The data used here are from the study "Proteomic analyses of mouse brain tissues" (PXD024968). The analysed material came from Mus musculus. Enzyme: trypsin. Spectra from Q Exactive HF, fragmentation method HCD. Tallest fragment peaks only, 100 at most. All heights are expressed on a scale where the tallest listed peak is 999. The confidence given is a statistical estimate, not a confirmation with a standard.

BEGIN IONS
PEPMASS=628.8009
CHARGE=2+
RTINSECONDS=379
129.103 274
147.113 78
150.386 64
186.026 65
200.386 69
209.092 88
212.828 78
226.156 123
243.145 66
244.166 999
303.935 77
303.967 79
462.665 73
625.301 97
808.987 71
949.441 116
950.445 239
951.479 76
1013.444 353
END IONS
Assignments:
y1	147.113
y2	244.166
y5	625.301
b2	243.145
b8	1013.444
y1-H2O	129.103
y2-H2O	226.156
b8-CH4SO	949.441
Call: NKM[Oxidation]EIHEDPK
Confidence: fairly high
Modified residues: oxidation on M3
Calculated mass: 1255.5867 Da
Bond coverage: 4 of 9
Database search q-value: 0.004
Protein: Myosin-binding protein C, fast-type (Mybpc2, Q5XKE0)
Organism: Mus musculus
Measured neutral mass: 1255.587 Da